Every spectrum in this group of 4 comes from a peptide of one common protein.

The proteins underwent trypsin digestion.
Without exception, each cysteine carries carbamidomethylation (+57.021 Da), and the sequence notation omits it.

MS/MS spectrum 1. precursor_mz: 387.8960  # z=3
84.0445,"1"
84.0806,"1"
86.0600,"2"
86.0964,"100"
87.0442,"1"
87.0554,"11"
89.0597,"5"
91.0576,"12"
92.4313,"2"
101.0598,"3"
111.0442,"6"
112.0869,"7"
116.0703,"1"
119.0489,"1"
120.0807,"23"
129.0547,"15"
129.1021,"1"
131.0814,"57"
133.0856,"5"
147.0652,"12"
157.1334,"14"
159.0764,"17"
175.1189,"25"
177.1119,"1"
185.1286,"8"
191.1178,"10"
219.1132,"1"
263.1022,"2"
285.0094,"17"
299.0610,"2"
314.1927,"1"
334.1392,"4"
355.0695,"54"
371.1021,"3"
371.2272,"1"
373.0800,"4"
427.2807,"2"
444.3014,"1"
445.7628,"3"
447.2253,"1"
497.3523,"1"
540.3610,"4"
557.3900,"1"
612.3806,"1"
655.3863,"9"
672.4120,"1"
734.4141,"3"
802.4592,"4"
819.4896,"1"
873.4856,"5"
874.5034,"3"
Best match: SAIAFDLLRR (very strong)
Fragment assignments:
  86.0964 imm L/I
  112.0869 imm R-NH3
  120.0807 imm F
  131.0814 a2
  157.1334 int AI-CO
  159.0764 b2
  175.1189 y1
  185.1286 int AI
  191.1178 int AF-CO
  219.1132 int AF
  263.1022 int FD
  314.1927 y2-NH3
  334.1392 int AFD
  427.2807 y3-NH3
  444.3014 y3
  445.7628 y7^2
  447.2253 int IAFD
  540.3610 y4-NH3
  557.3900 y4
  655.3863 y5-NH3
  672.4120 y5
  802.4592 y6-NH3
  819.4896 y6
  873.4856 y7-NH3

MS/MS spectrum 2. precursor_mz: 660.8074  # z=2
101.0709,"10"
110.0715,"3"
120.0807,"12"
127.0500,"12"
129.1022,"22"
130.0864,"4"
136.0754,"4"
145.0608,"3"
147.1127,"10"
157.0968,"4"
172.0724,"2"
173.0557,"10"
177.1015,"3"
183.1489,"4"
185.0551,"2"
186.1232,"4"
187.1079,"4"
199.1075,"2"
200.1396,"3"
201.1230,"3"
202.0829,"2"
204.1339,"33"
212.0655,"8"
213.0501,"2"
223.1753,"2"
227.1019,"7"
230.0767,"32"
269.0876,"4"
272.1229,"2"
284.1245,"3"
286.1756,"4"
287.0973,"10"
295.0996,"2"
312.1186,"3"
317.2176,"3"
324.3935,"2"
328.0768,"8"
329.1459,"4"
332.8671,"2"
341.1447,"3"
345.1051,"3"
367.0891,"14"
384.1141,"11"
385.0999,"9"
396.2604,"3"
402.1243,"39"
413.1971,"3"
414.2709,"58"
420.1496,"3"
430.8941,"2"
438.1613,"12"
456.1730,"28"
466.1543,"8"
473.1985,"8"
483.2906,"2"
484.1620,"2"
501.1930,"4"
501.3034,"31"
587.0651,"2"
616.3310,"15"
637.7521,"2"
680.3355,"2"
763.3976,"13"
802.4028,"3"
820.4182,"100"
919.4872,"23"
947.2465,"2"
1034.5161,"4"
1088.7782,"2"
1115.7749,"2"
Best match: GDNDVGFDSPLGK (very strong)
Fragment assignments:
  120.0807 imm F
  129.1022 y1-H2O
  130.0864 y1-NH3
  145.0608 a2
  147.1127 y1
  157.0968 int VG
  173.0557 b2
  186.1232 y2-H2O
  187.1079 y2-NH3
  202.0829 int DN-CO
  204.1339 y2
  230.0767 int DN
  269.0876 b3-H2O
  272.1229 int DVG
  287.0973 b3
  317.2176 y3
  329.1459 int NDV
  345.1051 int DND
  384.1141 b4-H2O
  385.0999 b4-NH3
  396.2604 y4-H2O
  402.1243 b4
  414.2709 y4
  473.1985 a5
  483.2906 y5-H2O
  484.1620 b5-NH3
  501.1930 b5
  501.3034 y5
  616.3310 y6
  763.3976 y7
  802.4028 y8-H2O
  820.4182 y8
  919.4872 y9
  1034.5161 y10

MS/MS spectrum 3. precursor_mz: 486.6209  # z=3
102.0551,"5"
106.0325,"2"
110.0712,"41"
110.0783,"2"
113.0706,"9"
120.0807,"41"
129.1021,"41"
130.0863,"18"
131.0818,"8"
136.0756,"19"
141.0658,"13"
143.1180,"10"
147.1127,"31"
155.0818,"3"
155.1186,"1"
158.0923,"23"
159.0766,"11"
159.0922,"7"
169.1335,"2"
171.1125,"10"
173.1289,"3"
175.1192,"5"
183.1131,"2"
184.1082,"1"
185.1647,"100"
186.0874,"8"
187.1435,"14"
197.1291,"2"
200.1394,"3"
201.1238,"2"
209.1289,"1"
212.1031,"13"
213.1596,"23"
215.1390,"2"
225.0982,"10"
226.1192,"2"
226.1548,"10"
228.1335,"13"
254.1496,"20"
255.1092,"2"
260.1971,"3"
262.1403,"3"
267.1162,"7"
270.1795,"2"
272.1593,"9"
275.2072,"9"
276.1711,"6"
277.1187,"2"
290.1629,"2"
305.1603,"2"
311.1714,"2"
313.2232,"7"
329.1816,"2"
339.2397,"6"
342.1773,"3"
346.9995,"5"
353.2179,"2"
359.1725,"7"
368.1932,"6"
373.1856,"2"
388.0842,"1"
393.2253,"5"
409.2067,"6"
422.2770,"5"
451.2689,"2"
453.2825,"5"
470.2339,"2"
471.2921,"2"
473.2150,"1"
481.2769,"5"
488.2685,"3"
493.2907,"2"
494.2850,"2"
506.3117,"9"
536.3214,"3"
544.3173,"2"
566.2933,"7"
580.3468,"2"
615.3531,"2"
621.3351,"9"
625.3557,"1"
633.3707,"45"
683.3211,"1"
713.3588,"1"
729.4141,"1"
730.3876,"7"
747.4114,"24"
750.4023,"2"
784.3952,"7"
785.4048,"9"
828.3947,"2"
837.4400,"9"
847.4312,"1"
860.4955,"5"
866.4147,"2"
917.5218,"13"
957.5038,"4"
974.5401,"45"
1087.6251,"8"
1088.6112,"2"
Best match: VLGTLGGINPNFKK (very strong)
Fragment assignments:
  120.0807 imm F
  129.1021 y1-H2O
  130.0863 y1-NH3
  131.0818 int GT-CO
  141.0658 int GT-H2O
  143.1180 int LG-CO
  147.1127 y1
  159.0766 int GT
  171.1125 int LG
  184.1082 int NP-CO
  185.1647 a2
  187.1435 int TL-CO
  197.1291 int TL-H2O
  200.1394 int IN-CO
  212.1031 int NP
  213.1596 b2
  215.1390 int TL
  228.1335 int IN
  254.1496 int LGT-H2O
  270.1795 b3
  272.1593 int LGT
  275.2072 y2
  276.1711 int FK
  329.1816 int GTLG
  342.1773 int GGIN
  353.2179 b4-H2O
  359.1725 int PNF
  422.2770 y3
  473.2150 int NPNF
  536.3214 y4
  544.3173 y10^2
  580.3468 b7-H2O
  633.3707 y5
  730.3876 y6-NH3
  747.4114 y6
  860.4955 y7
  917.5218 y8
  957.5038 y9-NH3
  974.5401 y9
  1087.6251 y10

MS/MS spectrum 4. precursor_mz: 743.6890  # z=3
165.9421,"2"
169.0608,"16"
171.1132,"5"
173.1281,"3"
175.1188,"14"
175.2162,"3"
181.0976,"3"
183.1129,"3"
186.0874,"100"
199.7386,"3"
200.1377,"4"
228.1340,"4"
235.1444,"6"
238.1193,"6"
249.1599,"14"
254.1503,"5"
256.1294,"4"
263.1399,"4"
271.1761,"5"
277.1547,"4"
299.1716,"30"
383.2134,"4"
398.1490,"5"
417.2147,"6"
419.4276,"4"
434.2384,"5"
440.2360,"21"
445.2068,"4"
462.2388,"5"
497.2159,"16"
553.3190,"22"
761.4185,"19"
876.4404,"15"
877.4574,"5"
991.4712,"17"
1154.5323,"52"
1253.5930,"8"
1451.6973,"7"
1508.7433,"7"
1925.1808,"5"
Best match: ANIYVCGPTVYDDAHLGHAR (very strong)
Fragment assignments:
  169.0608 b2-NH3
  171.1132 int LG
  175.1188 y1
  186.0874 b2
  200.1377 int NI-CO
  228.1340 int NI
  235.1444 int YV-CO
  238.1193 int GPT-H2O
  249.1599 int IY-CO
  256.1294 int GPT
  263.1399 int YV
  271.1761 a3
  277.1547 int IY
  299.1716 b3
  383.2134 y3
  434.2384 a4
  440.2360 y4
  445.2068 b4-NH3
  462.2388 b4
  553.3190 y5
  761.4185 y7
  876.4404 y8
  991.4712 y9
  1154.5323 y10
  1253.5930 y11
  1451.6973 y13
  1508.7433 y14

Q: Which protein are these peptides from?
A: Cysteine--tRNA ligase (cysS, P41259, Helicobacter pylori).

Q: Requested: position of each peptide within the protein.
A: ANIYVCGPTVYDDAHLGHAR (22-41), SAIAFDLLRR (42-51), GDNDVGFDSPLGK (186-198), VLGTLGGINPNFKK (329-342).

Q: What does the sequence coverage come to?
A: Residues covered: 57; residues in the protein: 465; coverage: 12%.